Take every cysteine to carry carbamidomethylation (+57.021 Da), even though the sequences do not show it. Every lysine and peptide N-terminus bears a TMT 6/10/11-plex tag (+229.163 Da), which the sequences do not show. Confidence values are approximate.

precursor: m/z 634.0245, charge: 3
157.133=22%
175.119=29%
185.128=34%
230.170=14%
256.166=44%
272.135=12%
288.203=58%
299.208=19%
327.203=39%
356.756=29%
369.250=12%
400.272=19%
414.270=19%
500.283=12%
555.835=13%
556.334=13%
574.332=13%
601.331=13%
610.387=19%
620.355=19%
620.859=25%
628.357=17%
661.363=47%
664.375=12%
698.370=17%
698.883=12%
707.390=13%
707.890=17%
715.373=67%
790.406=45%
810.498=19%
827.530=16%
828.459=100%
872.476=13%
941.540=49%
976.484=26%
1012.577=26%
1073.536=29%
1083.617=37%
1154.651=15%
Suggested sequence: RLQLSPWESSVVNR - confident
PTMs: only the fixed ones; Molecular formula: C81[13C]4H139N24[15N]O24; Matched intensity: 37%; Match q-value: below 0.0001; Protein match: Ensconsin (MAP7, Q14244); Location: 215-228; Organism: Homo sapiens; Precursor neutral mass: 1899.052 Da
Peak assignments: {"y1": 175.119, "cleaved tag": 230.170, "y2-NH3": 272.135, "b5++": 414.270, "b7++": 555.835, "b7++ iso1": 556.334, "y5": 574.332, "b3-NH3": 610.387, "b8++": 620.355, "b8++ iso1": 620.859, "y6": 661.363, "b10++": 707.390, "b10++ iso1": 707.890, "y7": 790.406, "b5-NH3": 810.498, "b5": 827.530, "y8": 976.484, "y9": 1073.536}

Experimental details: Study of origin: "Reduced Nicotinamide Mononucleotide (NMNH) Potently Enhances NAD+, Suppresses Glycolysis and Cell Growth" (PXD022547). This sample is of Homo sapiens origin. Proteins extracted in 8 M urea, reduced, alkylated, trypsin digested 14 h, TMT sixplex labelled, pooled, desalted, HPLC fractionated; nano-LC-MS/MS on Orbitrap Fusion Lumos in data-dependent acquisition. The sample: material: cultured cells. Proteolysis: trypsin. Acquired on Orbitrap Fusion Lumos with HCD.